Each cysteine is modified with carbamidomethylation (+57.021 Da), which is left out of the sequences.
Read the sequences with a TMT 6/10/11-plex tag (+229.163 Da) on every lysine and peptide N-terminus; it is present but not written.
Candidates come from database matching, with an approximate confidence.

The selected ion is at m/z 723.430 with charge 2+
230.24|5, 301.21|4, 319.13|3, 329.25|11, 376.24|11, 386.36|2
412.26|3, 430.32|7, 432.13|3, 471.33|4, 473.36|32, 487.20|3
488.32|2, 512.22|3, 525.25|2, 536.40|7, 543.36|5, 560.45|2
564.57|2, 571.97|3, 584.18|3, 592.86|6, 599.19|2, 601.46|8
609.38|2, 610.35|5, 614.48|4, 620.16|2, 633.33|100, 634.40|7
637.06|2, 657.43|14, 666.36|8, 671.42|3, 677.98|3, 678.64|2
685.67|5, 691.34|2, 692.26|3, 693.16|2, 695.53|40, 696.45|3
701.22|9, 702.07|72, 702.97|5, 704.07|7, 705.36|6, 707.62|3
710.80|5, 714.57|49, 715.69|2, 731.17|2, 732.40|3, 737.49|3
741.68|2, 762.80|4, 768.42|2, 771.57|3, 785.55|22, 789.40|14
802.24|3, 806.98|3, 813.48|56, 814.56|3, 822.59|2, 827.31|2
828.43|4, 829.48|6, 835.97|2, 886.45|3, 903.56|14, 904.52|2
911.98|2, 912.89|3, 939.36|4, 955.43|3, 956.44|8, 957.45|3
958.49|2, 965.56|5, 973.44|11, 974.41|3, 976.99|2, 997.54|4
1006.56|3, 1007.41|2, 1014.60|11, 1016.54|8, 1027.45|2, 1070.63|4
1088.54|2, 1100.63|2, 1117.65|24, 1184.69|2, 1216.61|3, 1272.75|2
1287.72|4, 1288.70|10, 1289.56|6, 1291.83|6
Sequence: VTLNGVPCK
Confidence: 98%
Lower-ranked matches: none in contention
Modified residues: only the fixed ones
Protein match: Plexin-B2 (PLXNB2, O15031)
Protein positions: 930-938
Precursor neutral mass: 1444.845 Da
Residues whose order the peaks leave open: none
Labelled peaks: y1 at 376.24, y2 at 536.40, y3 at 633.33, y4 at 732.40, y5 at 789.40, y6 at 903.56, y7 at 1016.54, y8 at 1117.65, b1 at 329.25, b2 at 430.32, b3 at 543.36, b4 at 657.43, b6 at 813.48, b8 at 1070.63, y6-NH3 at 886.45, y8-NH3 at 1100.63, b2-H2O at 412.26, a1 at 301.21, a6 at 785.55, precursor-H2O 2+ at 714.57, y3 isotope at 634.40, b6 isotope at 814.56, y6 isotope at 904.52

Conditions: This one is from Homo sapiens. The sample: fraction: 18. The sample was digested using trypsin. The instrument in this experiment was Orbitrap Fusion Lumos; ions were fragmented by CID. MS2 resolution: low (0.5 m/z tolerance).